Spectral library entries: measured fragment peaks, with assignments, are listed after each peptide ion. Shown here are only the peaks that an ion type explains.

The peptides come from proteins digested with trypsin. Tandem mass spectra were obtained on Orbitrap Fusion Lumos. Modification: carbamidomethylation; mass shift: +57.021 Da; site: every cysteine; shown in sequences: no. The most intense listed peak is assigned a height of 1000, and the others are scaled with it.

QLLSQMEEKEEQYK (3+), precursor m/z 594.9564
101.07; I=118 = a1+
102.05; I=95 = imm(E)
104.05; I=78 = imm(M)
129.10; I=307 = y1-H2O+
130.09; I=91 = y1-NH3+
136.08; I=156 = imm(Y)
147.11; I=251 = y1+
173.13; I=212 = int(LS-CO)
183.11; I=89 = int(LS-H2O)
201.12; I=123 = int(LS)
214.15; I=219 = a2+
216.10; I=206 = int(SQ)
224.14; I=133 = b2-H2O+
242.15; I=74 = b2+
310.17; I=221 = y2+
337.22; I=81 = b3-H2O+
404.19; I=62 = y6-NH3++
468.23; I=93 = y7-H2O++
477.24; I=82 = y7++
552.31; I=176 = b5-H2O+
567.28; I=151 = y4+
662.30; I=120 = y10-H2O++
671.30; I=63 = y10++
683.36; I=114 = b6-H2O+
696.32; I=293 = y5+
705.81; I=79 = y11-H2O++
762.85; I=69 = y12-NH3++
771.36; I=217 = y12++
812.39; I=82 = b7-H2O+
824.41; I=148 = y6+
941.44; I=66 = b8-H2O+
953.46; I=275 = y7+
1064.49; I=110 = y8-H2O+
1082.49; I=291 = y8+
1213.54; I=300 = y9+
1324.58; I=323 = y10-NH3+
1428.63; I=1000 = y11+
Est. probability: 0.99

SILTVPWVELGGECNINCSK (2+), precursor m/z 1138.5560
159.09; I=44 = imm(W)
173.13; I=529 = a2+
183.11; I=27 = b2-H2O+
197.13; I=216 = int(VP)
201.12; I=648 = b2+
215.14; I=131 = int(LT)
227.17; I=37 = int(IL)
234.14; I=49 = y2+
256.14; I=233 = int(PW-CO)
275.08; I=75 = int(CN)
284.14; I=468 = int(PW)
296.20; I=139 = b3-H2O+
314.21; I=249 = b3+
388.16; I=40 = int(CNI)
394.17; I=145 = y3+
397.24; I=1000 = b4-H2O+
415.25; I=227 = b4+
484.26; I=30 = int(TVPW)
491.19; I=47 = y4-NH3+
496.31; I=153 = b5-H2O+
508.22; I=317 = y4+
512.25; I=245 = int(PWVE)
621.30; I=80 = y5+
625.33; I=97 = int(PWVEL)
735.34; I=80 = y6+
878.35; I=28 = y7-NH3+
895.38; I=201 = y7+
1024.41; I=57 = y8+
1081.44; I=205 = y9+
1121.44; I=69 = y10-NH3+
1251.54; I=316 = y11+
1362.58; I=27 = y12-H2O+
1380.59; I=236 = y12+
1745.74; I=37 = y15-NH3+
1762.79; I=455 = y15+
Est. probability: 0.99